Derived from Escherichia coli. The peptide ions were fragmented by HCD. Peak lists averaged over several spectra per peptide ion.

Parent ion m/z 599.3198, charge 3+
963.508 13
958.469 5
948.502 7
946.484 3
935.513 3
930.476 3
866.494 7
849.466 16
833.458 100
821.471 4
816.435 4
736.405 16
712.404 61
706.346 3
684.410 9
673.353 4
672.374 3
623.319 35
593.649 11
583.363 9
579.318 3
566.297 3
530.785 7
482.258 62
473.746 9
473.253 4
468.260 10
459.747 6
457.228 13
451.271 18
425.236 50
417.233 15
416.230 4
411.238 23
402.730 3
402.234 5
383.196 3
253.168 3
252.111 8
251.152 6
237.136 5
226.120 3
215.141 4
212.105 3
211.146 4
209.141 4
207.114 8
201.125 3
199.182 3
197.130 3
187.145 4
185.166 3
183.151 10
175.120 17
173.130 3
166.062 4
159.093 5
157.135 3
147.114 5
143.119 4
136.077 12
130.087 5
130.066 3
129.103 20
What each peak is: 175.120 -> y1, 451.271 -> y3, 566.297 -> y4, 623.319 -> y5, 736.405 -> y6, 833.458 -> y7, 417.233 -> y7^2+, 583.363 -> b5, 712.404 -> b6, 849.466 -> b7, 425.236 -> b7^2+, 963.508 -> b8, 482.258 -> b8^2+, 530.785 -> b9^2+, 673.353 -> b12^2+, 816.435 -> y7-NH3, 930.476 -> y8-NH3, 253.168 -> b2-NH3, 416.230 -> b7-H2O^2+, 946.484 -> b8-NH3, 473.253 -> b8-H2O^2+, 473.746 -> b8-NH3^2+, 684.410 -> a6, 821.471 -> a7, 935.513 -> a8, 593.649 -> prec-NH3^3+, 183.151 -> internal PL-CO, 211.146 -> internal PL, 212.105 -> internal NP, 252.111 -> internal HN, 383.196 -> internal PLGD, 136.077 -> Imm-Y
Top hit: LRELAEHNPLGDYLR
Reliability: firm
PTMs: none | Residues whose order the peaks leave open: L1-A5, Y13-L14